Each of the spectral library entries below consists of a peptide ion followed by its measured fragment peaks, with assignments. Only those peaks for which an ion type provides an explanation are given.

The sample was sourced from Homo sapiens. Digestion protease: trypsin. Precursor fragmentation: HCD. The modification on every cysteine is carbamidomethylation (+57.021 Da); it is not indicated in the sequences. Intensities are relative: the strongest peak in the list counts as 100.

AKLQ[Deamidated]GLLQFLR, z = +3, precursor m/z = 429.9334
120.0815 ... 10 (immonium F)
158.0930 ... 5 (y1-NH3)
175.1198 ... 34 (y1)
200.1402 ... 7 (b2)
242.1509 ... 8 (internal-LQ)
243.1343 ... 5 (internal-LQ[Deamidated])
271.1777 ... 8 (y2-NH3)
288.2041 ... 21 (y2)
295.2137 ... 4 (b3-H2O)
300.1564 ... 11 (internal-LQ[Deamidated]G)
313.2249 ... 4 (b3)
413.2408 ... 9 (internal-LQ[Deamidated]GL)
418.2461 ... 4 (y3-NH3)
435.2731 ... 83 (y3)
442.2676 ... 3 (b4)
481.2784 ... 6 (b5-H2O)
499.2894 ... 13 (b5)
545.3218 ... 12 (y4-H2O)
546.3066 ... 46 (y4-NH3)
563.3327 ... 100 (y4)
584.3795 ... 9 (a6)
594.3636 ... 14 (b6-H2O)
612.3742 ... 53 (b6)
659.3900 ... 4 (y5-NH3)
676.4168 ... 20 (y5)
725.4592 ... 9 (b7)
Estimated confidence: 99%